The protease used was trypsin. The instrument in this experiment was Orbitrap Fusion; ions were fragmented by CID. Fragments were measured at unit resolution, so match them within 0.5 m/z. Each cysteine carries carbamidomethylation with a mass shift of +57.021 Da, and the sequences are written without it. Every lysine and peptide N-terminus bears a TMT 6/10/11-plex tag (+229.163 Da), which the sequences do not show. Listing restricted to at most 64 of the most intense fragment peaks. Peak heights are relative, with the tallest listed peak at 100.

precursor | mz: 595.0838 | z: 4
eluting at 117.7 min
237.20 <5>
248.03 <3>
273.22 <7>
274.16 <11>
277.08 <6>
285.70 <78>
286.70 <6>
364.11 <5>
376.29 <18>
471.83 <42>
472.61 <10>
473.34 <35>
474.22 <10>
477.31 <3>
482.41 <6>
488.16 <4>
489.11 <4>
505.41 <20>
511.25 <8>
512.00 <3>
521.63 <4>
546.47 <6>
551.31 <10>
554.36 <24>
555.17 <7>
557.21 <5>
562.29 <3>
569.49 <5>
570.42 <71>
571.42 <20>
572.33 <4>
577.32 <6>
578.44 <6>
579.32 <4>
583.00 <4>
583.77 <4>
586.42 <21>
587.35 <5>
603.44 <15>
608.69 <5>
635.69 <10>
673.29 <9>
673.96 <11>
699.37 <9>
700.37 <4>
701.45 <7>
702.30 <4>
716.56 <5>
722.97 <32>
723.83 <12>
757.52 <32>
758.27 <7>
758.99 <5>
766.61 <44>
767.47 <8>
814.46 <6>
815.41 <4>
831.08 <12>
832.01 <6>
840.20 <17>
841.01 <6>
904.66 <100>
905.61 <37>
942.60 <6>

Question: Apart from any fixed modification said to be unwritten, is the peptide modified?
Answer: No modification to report.

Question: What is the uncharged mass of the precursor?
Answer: A neutral mass of 2376.306 Da follows from (m/z − 1.00728) × 4.

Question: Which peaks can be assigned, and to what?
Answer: y1 at 376.29 | y2 at 473.34 | y3 at 570.42 | y3 2+ at 285.70 | y4 at 699.37 | b2 at 716.56 | b7 2+ at 673.29 | b8 2+ at 722.97 | b9 2+ at 766.61 | b10 2+ at 840.20 | b11 2+ at 904.66 | b9-H2O 2+ at 757.52 | b10-H2O 2+ at 831.08 | y2 M+1 at 474.22 | y3 M+1 at 571.42 | y4 M+1 at 700.37

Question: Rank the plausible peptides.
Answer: EKEEELEVSFEPPK
Estimated probability: 99%
Other possibilities: none found

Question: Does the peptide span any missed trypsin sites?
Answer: The enzyme failed to cut after K2, giving a count of 1.

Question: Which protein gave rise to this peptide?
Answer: 2'-5'-oligoadenylate synthase 2 (OAS2, P29728), residues 445 to 458.